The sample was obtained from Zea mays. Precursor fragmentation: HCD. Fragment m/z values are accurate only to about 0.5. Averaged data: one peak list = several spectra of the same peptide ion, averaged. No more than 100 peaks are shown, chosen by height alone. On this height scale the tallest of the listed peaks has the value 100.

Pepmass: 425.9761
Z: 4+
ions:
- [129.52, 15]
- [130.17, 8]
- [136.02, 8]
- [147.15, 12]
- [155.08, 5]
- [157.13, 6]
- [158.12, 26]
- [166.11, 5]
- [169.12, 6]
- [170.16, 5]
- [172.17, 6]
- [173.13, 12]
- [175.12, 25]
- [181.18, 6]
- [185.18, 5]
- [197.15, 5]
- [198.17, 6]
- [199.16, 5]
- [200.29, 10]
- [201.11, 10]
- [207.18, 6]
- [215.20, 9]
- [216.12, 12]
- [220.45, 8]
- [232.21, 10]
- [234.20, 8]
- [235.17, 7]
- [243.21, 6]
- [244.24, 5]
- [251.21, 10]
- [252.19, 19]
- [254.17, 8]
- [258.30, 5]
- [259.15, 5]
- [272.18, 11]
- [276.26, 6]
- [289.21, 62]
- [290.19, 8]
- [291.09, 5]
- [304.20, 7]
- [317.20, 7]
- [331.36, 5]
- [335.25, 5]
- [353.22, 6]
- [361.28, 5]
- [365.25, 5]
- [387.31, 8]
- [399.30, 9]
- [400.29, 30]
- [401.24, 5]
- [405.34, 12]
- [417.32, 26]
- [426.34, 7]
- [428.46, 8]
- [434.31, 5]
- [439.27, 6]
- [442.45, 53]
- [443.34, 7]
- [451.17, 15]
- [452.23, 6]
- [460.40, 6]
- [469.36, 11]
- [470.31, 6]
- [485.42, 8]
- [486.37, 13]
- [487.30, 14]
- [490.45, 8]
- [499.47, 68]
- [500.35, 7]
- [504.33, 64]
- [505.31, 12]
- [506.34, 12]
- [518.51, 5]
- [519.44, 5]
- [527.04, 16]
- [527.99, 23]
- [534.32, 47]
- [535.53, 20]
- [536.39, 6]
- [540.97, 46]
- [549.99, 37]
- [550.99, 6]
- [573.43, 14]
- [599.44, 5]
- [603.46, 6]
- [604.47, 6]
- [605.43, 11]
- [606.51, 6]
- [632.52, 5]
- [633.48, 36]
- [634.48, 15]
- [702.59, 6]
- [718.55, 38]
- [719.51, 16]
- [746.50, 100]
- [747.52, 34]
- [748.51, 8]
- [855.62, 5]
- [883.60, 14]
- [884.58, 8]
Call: RFTEVIHNTVSQGGR
Match probability: 0.99
Lower-ranked matches: nothing close
PTMs: none | Cleavages seen: 13 of 14
Interpreted peaks:
157.13  y1-H2O
158.12  y1-NH3
175.12  y1
215.20  y2-NH3
232.21  y2
272.18  y3-NH3
276.26  a2
289.21  y3
304.20  b2
387.31  b3-H2O
399.30  y4-H2O
400.29  b10³⁺ or y4-NH3
405.34  b3
417.32  y4
442.45  b7²⁺
487.30  y5-NH3
499.47  b8²⁺
504.33  y5
505.31  y5 iso1
534.32  b4
540.97  b9-H2O²⁺
549.99  b9²⁺
599.44  b10²⁺
603.46  y6
605.43  a5
633.48  b5
634.48  b5 iso1
746.50  b6
747.52  b6 iso1
883.60  b7
884.58  b7 iso1